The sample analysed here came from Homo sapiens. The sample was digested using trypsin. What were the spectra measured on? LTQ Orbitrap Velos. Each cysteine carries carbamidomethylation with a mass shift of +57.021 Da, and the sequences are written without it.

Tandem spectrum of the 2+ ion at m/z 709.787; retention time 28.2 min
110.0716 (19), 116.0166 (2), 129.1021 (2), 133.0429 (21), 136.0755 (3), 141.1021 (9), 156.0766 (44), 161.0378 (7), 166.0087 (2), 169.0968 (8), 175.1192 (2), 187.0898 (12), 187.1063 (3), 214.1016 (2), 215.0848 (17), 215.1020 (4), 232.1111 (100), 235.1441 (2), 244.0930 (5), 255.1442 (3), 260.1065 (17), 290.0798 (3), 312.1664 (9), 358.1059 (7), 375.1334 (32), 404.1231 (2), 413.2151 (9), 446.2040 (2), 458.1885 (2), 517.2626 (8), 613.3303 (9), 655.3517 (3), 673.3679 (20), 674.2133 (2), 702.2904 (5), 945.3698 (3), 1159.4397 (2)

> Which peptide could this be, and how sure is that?
CVDVNECETGVH
Reliability: 99%

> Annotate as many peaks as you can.
- 110.0716: H immonium
- 133.0429: a(1)
- 156.0766: y(1)
- 187.1063: VD-CO internal
- 215.1020: VD internal
- 232.1111: a(2)
- 244.0930: NE internal
- 255.1442: y(2)
- 260.1065: b(2)
- 290.0798: EC internal
- 312.1664: y(3)
- 375.1334: b(3)
- 404.1231: NEC internal
- 413.2151: y(4)
- 458.1885: DVNE internal
- 702.2904: y(6)
- 945.3698: y(8)

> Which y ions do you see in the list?
y1, y2, y3, y4, y6 and y8.

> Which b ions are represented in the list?
b2 and b3.

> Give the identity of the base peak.
That's a(2) at m/z 232.1111, in other words the first 2 residues (CV), charge 1+, minus CO.

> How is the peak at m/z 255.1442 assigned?
The ion observed at m/z 255.1442 is y(2). It represents the last 2 residues (VH), charge 1+.